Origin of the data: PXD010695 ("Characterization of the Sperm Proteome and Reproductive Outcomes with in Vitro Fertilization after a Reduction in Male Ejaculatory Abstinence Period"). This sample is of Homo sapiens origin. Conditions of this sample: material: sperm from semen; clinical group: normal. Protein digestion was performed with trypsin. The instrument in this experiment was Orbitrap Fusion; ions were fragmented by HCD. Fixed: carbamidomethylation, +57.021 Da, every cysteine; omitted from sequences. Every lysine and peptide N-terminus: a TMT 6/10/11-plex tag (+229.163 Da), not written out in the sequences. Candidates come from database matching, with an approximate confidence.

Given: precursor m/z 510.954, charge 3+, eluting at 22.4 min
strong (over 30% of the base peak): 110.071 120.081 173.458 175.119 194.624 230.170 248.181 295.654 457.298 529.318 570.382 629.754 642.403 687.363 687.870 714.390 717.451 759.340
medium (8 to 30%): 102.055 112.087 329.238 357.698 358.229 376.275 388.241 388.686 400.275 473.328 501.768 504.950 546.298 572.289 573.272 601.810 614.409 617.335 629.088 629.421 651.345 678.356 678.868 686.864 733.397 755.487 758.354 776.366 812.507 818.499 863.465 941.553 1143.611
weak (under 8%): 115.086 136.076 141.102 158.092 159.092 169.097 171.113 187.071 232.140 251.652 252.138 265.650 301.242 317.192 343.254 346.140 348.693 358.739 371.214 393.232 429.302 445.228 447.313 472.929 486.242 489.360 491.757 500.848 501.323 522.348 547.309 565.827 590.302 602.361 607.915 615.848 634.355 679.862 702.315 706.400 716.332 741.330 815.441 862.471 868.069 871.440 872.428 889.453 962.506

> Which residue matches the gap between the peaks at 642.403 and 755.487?
The match is leucine or isoleucine (L/I): gap 113.084, residue mass 113.084.

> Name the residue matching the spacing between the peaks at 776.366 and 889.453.
The gap comes to 113.087. The residue that fits is leucine or isoleucine (L/I), residue mass 113.084.

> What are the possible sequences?
VAELLGESDGRR
ID confidence: 99%

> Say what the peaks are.
642.403 [b4], 529.318 [b3], 194.624 [y3^2], 175.119 [y1], 230.170 [whole tag], 759.340 [y7-NH3], 295.654 [y5^2], 504.950 [p-H2O^3], 1143.611 [b9], 755.487 [b5], 758.354 [y7-H2O], 812.507 [b6], 678.868 [b11^2], 573.272 [y5-NH3], 601.810 [y11^2], 388.686 [y7^2], 941.553 [b7], 400.275 [b2], 501.768 [y9^2], 572.289 [y5-H2O], 102.055 [immonium E], 112.087 [immonium R-NH3], 776.366 [y7], 329.238 [b1], 388.241 [y3], 614.409 [a4], 872.428 [y8-NH3], 371.214 [y3-NH3], 301.242 [a1], 445.228 [y8^2], 158.092 [y1-NH3], 702.315 [y6-NH3], 187.071 [GE internal], 486.242 [y4-NH3], 501.323 [a3], 171.113 [LG internal], 252.138 [y4^2], 871.440 [y8-H2O], 889.453 [y8], 590.302 [y5]

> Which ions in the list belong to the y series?
y1, y3, y4, y5, y7, y8, y9 and y11.